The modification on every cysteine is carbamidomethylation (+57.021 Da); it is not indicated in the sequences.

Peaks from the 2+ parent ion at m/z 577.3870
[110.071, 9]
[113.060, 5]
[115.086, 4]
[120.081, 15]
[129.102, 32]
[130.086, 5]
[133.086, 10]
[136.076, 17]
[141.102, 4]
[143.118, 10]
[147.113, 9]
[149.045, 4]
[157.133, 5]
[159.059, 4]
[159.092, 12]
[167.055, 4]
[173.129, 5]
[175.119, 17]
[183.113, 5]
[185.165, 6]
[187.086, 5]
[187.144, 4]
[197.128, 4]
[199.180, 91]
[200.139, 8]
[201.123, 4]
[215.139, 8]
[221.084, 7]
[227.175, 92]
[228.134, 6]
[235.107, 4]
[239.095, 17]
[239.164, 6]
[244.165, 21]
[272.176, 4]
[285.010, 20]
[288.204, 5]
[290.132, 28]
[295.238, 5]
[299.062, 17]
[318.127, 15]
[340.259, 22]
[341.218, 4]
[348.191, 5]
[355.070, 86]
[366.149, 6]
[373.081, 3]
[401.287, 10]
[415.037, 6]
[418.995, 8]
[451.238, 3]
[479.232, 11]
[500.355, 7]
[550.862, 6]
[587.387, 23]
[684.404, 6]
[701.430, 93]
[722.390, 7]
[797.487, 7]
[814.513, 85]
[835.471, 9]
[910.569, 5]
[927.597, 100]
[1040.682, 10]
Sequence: LLLLNSVLLR
ID confidence: 0.99
PTMs: none
Chemical formula: C54H100N14O13
Monoisotopic mass: 1152.7594 Da
Precursor error: +0.0 ppm
Neutral mass: 1152.759 Da
Fragment ions:
175.12 → y1
199.18 → a2
200.14 → int LN-CO
227.18 → b2
228.13 → int LN
288.20 → y2
340.26 → b3
341.22 → int LLN
401.29 → y3
500.36 → y4
587.39 → y5
684.40 → y6-NH3
701.43 → y6
797.49 → y7-NH3
814.51 → y7
910.57 → y8-NH3
927.60 → y8
1040.68 → y9

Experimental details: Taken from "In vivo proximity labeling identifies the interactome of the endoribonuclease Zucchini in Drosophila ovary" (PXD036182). Sampled organism(s): Drosophila melanogaster. The sample: material: ovary; genotype: transgenic Zucchini-TurboID; treatment: bait: Zucchini-TurboID; extract: streptavidin-enriched biotinylated peptides. Proteolysis: trypsin. The fragmentation method was HCD, and the measurements were made on Orbitrap Eclipse.